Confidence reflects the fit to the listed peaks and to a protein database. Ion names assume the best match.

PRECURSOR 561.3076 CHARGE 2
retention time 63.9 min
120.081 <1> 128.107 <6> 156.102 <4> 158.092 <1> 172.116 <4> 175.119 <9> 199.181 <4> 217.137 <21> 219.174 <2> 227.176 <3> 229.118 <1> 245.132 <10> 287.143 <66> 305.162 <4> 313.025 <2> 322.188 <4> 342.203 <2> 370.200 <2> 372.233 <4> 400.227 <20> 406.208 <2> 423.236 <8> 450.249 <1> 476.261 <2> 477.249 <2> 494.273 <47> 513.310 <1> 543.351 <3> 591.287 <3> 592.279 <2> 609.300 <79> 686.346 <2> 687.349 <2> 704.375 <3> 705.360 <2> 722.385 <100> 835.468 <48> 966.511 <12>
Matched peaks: 722.385 [y6], 609.300 [y5], 287.143 [b2], 835.468 [y7], 494.273 [y4], 217.137 [int(ML-28)], 400.227 [b3], 966.511 [y8], 245.132 [int(ML)], 175.119 [y1], 423.236 [y3], 128.107 [a1], 322.188 [y2], 372.233 [a3], 305.162 [y2-17], 156.102 [b1], 199.181 [int(LL-28)], 704.375 [y6-18], 591.287 [y5-18], 227.176 [int(LL)], 342.203 [int(LLD)], 705.360 [y6-17], 476.261 [y4-18], 406.208 [y3-17], 592.279 [y5-17], 477.249 [y4-17], 513.310 [b4], 229.118 [int(LD)], 158.092 [y1-17], 120.081 [imm. F]
Match: [Acetyl]-LMLLDATFR
Probability correct: 99%
Not ruled out: none
Mods: acetylation on the N-terminus
Formula: C51H84N12O14S
Monoisotopic mass: 1120.5951 Da
Precursor error: +5.0 ppm
Protein's organism: Homo sapiens
Residues whose order the peaks leave open: none

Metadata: Species of origin: Homo sapiens. The proteins were cleaved with trypsin. The data were collected using HCD fragmentation.